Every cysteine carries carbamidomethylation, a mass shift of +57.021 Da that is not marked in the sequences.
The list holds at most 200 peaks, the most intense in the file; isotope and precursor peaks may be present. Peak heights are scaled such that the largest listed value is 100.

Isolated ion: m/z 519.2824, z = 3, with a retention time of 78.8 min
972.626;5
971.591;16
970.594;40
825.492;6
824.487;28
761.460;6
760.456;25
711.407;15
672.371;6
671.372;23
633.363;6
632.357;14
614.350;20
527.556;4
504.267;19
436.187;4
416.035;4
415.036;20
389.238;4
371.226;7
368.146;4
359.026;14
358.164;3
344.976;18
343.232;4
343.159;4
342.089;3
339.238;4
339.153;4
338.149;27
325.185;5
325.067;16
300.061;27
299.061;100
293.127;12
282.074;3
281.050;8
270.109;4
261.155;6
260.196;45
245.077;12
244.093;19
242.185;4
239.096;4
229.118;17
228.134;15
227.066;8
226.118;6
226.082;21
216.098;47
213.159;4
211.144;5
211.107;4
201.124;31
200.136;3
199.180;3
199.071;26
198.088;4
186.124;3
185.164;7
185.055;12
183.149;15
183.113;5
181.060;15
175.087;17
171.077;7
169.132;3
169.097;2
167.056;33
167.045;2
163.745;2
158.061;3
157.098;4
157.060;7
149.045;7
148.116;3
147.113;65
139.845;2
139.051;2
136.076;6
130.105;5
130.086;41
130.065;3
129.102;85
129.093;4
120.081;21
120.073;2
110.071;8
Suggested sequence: NEDLNPLKKDEIK (99%)
Elemental formula: C67H114N18O24 | Calculated monoisotopic mass: 1554.8253 Da | Precursor mass error: +0.0 ppm | Matched intensity: 44% | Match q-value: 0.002 | Organism: Helicobacter pylori | Observed mass: 1554.825 Da
Marked peaks: y1 (147.113), y2 (260.196), y3 (389.238), y4 (504.267), y5 (632.357), y6 (760.456), y8 (970.594), b2 (244.093), y1-H2O (129.102), y1-NH3 (130.086), y2-H2O (242.185), y3-H2O (371.226), y5-H2O (614.350), b2-H2O (226.082), b2-NH3 (227.066), b3-NH3 (342.089), a2 (216.098), internal LNP (325.185), internal PLK (339.238), internal DLN (343.159), internal PLKKDE (711.407), y1-H2O iso1 (130.105), y1 iso1 (148.116), y5 iso1 (633.363), y6 iso1 (761.460), y8 iso1 (971.591)

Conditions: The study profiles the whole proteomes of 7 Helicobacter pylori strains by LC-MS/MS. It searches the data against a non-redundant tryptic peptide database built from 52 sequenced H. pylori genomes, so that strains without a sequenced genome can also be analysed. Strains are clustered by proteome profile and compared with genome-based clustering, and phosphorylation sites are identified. The sample: organism: Helicobacter pylori. Digestion enzyme: trypsin.